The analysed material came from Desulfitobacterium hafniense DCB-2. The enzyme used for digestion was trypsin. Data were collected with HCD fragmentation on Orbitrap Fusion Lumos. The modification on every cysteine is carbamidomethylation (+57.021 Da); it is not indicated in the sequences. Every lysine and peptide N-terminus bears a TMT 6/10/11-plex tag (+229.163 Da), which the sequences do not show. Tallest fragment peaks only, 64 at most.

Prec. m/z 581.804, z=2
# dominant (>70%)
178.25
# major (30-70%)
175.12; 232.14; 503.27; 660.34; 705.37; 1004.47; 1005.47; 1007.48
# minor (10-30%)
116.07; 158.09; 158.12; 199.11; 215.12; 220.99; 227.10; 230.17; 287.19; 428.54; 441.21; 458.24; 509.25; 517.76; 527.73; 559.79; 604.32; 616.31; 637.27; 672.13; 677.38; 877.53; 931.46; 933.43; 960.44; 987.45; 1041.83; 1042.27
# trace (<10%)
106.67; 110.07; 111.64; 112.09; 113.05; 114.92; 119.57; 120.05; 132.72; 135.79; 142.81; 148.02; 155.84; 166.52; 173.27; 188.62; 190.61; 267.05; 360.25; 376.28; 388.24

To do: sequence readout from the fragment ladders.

The precursor ion (m/z 581.804, charge 2+) has a neutral mass of 1161.593 Da.

Reading the y ions from the C-terminus, with water plus a proton (19.018) as the start:
y1 175.12: +156.10 = R
y2 232.14: +57.02 = G
y4 458.24: +226.10 = possibly E + P (order not shown)
y6 660.34: +202.10 = possibly T + T
Remaining mass between the last y ion and MH+: 502.26 = possibly C(+57.02) + L/I, or S + W, after taking off the terminal +229.16 (order not shown)

b series, N-terminal residue first, counted from a proton (1.007):
b1 287.19: +286.18 = G with the terminal +229.16
b2 388.24: +101.05 = T
b3 503.27: +115.03 = D
b4 604.32: +101.05 = T
b5 705.37: +101.05 = T
b7 931.46: +226.09 = possibly E + P (order not shown)
Interval from the last b ion to the full peptide (MH+ less H2O): 213.13 = possibly G + R, or N + V (order not shown)

That gives GTDTT(226.09 Da)GR; these steps do not settle the rest.

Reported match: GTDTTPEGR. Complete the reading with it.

226.09: PE, 226.095 by calculation
Total: 1161.583 Da calculated, 1161.593 Da from the precursor.

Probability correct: 99%
Assignments: 112.09 imm R-NH3, 158.09 y1-NH3, 175.12 y1, 215.12 y2-NH3, 230.17 intact tag, 232.14 y2, 287.19 b1, 360.25 a2, 388.24 b2, 441.21 y4-NH3, 458.24 y4, 503.27 b3, 604.32 b4, 660.34 y6, 677.38 a5, 705.37 b5, 931.46 b7